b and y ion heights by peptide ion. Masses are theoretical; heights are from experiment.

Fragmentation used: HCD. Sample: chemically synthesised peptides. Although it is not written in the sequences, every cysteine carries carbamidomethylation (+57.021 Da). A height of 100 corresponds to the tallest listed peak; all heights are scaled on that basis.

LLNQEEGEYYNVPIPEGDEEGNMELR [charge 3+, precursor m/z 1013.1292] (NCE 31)
175.119 <6>(y1) 227.175 <4>(b2) 288.203 <8>(y2) 341.218 <2>(b3)
417.246 <3>(y3) 424.700 <1>(y7^2) 469.277 <2>(b4) 489.221 <1>(y8^2)
548.286 <2>(y4) 575.246 <1>(y10^2) 598.320 <4>(b5) 639.767 <1>(y11^2)
662.329 <2>(y5) 688.293 <100>(y12^2) 719.350 <10>(y6) 744.835 <1>(y13^2)
784.384 <1>(b7) 793.362 <9>(y14^2) 842.896 <3>(y15^2) 848.393 <6>(y7)
913.426 <8>(b8) 977.436 <9>(y8) 1062.981 <1>(y18^2) 1076.490 <10>(b9)
1092.463 <2>(y9) 1149.484 <12>(y10) 1156.013 <1>(y20^2) 1220.534 <1>(y21^2)
1239.553 <4>(b10) 1278.527 <5>(y11) 1353.596 <6>(b11) 1375.579 <44>(y12)
1452.664 <10>(b12) 1488.663 <1>(y13) 1549.717 <1>(b13) 1585.716 <19>(y14)
1662.801 <1>(b14) 1684.785 <1>(y15) 1798.828 <1>(y16)

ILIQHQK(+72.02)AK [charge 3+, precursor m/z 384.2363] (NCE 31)
147.113 <77>(y1) 218.150 <34>(y2) 227.175 <62>(b2) 406.225 <42>(y6^2)
418.266 <15>(y3) 462.767 <100>(y7^2) 519.309 <82>(y8^2) 546.325 <35>(y4)
683.383 <87>(y5) 811.442 <39>(y6) 924.526 <1>(y7)

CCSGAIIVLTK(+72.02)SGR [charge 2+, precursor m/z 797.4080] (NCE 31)
175.119 <12>(y1) 232.140 <6>(y2) 319.172 <14>(y3) 416.748 <1>(y7^2)
519.289 <11>(y4) 620.336 <39>(y5) 638.325 <1>(b11^2) 681.841 <1>(b12^2)
710.352 <1>(b13^2) 717.393 <1>(y13^2) 733.420 <63>(y6) 832.489 <76>(y7)
945.573 <100>(y8) 974.480 <1>(b9) 1058.657 <63>(y9) 1129.694 <16>(y10)
1186.715 <30>(y11) 1273.747 <63>(y12) 1275.644 <2>(b11)

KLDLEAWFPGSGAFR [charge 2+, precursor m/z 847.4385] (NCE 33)
175.119 <18>(y1) 242.186 <9>(b2) 357.213 <16>(b3) 393.224 <2>(y3)
450.246 <4>(y4) 470.297 <7>(b4) 594.299 <7>(y6) 599.340 <9>(b5)
670.377 <10>(b6) 691.352 <100>(y7) 838.421 <69>(y8) 856.456 <9>(b7)
1003.525 <9>(b8) 1024.500 <62>(y9) 1095.537 <62>(y10) 1224.580 <42>(y11)
1337.664 <24>(y12) 1452.691 <32>(y13) 1565.775 <15>(y14)

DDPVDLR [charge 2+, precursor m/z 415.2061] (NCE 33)
175.119 <18>(y1) 231.061 <8>(b2) 288.203 <100>(y2) 300.179 <35>(y5^2)
328.114 <1>(b3) 403.230 <40>(y3) 427.182 <2>(b4) 502.298 <38>(y4)
599.351 <44>(y5)

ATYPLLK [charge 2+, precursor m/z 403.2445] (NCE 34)
147.113 <32>(y1) 173.092 <21>(b2) 235.670 <7>(y4^2) 260.197 <64>(y2)
317.202 <1>(y5^2) 373.281 <18>(y3) 470.334 <100>(y4) 546.292 <6>(b5)
633.397 <31>(y5) 659.376 <1>(b6) 734.445 <6>(y6)

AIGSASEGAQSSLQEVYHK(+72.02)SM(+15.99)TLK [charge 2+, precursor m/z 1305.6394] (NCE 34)
185.128 <2>(b2) 242.150 <36>(b3) 260.197 <1>(y2) 329.182 <4>(b4)
1194.619 <55>(y9) 1451.720 <100>(y11) 1564.804 <46>(y12) 1651.836 <67>(y13)

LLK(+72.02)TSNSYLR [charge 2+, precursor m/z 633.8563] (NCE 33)
175.119 <11>(y1) 227.175 <9>(b2) 288.203 <3>(y2) 427.292 <14>(b3)
451.266 <3>(y3) 520.772 <10>(y8^2) 528.339 <1>(b4) 538.298 <5>(y4)
577.314 <2>(y9^2) 652.341 <8>(y5) 739.373 <43>(y6) 840.421 <100>(y7)
1040.537 <76>(y8) 1092.594 <1>(b9) 1153.621 <8>(y9)

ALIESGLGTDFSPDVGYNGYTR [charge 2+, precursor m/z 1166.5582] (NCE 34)
175.119 <23>(y1) 185.128 <40>(b2) 276.167 <11>(y2) 298.213 <17>(b3)
427.255 <9>(b4) 439.230 <5>(y3) 496.251 <15>(y4) 514.287 <3>(b5)
571.309 <16>(b6) 610.294 <22>(y5) 684.393 <3>(b7) 773.358 <10>(y6)
830.379 <64>(y7) 929.448 <96>(y8) 1044.474 <8>(y9) 1141.527 <100>(y10)
1228.559 <56>(y11) 1375.628 <52>(y12) 1490.655 <25>(y13) 1591.702 <18>(y14)
1648.724 <56>(y15) 1761.808 <11>(y16) 1818.829 <12>(y17) 1905.861 <7>(y18)

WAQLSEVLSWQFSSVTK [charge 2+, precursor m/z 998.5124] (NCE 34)
147.113 <20>(y1) 248.160 <40>(y2) 258.124 <42>(b2) 347.229 <13>(y3)
386.182 <98>(b3) 434.261 <32>(y4) 499.266 <12>(b4) 521.293 <38>(y5)
586.298 <6>(b5) 668.361 <50>(y6) 715.341 <8>(b6) 796.420 <36>(y7)
814.409 <11>(b7) 927.493 <4>(b8) 982.499 <41>(y8) 1069.531 <100>(y9)
1182.615 <74>(y10) 1281.684 <36>(y11) 1410.726 <26>(y12) 1497.758 <60>(y13)
1610.842 <22>(y14) 1738.901 <4>(y15)

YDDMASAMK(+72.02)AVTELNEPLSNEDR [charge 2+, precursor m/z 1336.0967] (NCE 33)
175.119 <35>(y1) 279.098 <9>(b2) 290.146 <17>(y2) 394.124 <40>(b3)
533.231 <6>(y4) 620.263 <16>(y5) 683.234 <7>(b6) 754.271 <10>(b7)
830.400 <100>(y7) 959.443 <20>(y8) 1073.486 <29>(y9) 1186.570 <31>(y10)
1315.612 <17>(y11) 1416.660 <73>(y12) 1515.729 <29>(y13) 1586.766 <43>(y14)
1786.882 <18>(y15) 1917.922 <9>(y16)

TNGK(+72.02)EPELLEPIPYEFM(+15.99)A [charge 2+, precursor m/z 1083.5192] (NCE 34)
216.098 <5>(b2) 237.090 <43>(y2) 273.119 <10>(b3) 384.159 <33>(y3)
473.235 <17>(b4) 513.201 <4>(y4) 602.278 <19>(b5) 676.265 <4>(y5)
697.364 <2>(b12^2) 773.317 <100>(y6) 828.373 <6>(b7) 886.401 <2>(y7)
941.457 <13>(b8) 983.454 <13>(y8) 1054.542 <13>(b9) 1183.584 <15>(b10)
1393.721 <6>(b12)

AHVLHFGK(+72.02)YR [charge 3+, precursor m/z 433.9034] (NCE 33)
175.119 <18>(y1) 209.103 <50>(b2) 279.661 <5>(b5^2) 308.172 <34>(b3)
338.182 <11>(y2) 371.698 <4>(y5^2) 421.256 <11>(b4) 440.227 <37>(y6^2)
496.769 <6>(y7^2) 538.298 <14>(y3) 546.303 <4>(y8^2) 558.315 <4>(b5)
595.320 <100>(y4) 614.833 <2>(y9^2) 742.388 <93>(y5) 879.447 <19>(y6)
992.531 <10>(y7) 1091.600 <1>(y8)